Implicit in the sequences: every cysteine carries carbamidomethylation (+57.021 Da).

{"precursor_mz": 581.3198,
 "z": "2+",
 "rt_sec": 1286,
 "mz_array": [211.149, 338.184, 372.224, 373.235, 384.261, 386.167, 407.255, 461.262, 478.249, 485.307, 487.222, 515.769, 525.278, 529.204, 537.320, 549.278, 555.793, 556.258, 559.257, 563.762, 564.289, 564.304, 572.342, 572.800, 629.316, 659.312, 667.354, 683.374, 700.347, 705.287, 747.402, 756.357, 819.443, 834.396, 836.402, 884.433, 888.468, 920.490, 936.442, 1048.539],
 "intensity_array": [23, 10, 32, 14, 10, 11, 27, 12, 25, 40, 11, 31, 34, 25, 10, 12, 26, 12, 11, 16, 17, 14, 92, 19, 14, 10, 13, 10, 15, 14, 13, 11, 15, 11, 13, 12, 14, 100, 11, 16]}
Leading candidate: IQGYQSLPGAK, high
Error: +5.2 ppm
Backbone bonds with an ion: 5 of 10
Organism: Chlamydomonas reinhardtii
Order taken from the database: G3-Q5, P8-K11
Matched peaks:
| m/z | ion |
|---|---|
| 920.490 | y9 |
| 572.342 | y6 |
| 485.307 | y5 |
| 372.224 | y4 |
| 515.769 | y10-H2O 2+ |
| 572.800 | precursor-NH3 2+ |
| 1048.539 | y10 |
| 659.312 | b6-H2O |
| 683.374 | y7-NH3 |

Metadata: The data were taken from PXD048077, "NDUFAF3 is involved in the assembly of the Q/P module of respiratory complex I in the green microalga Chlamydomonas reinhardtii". The origin of the sample is Chlamydomonas reinhardtii. Recorded for this sample: material: purified mitochondria; extract: immunoprecipitation eluate. Proteolytic enzyme: trypsin. Spectra from Q Exactive.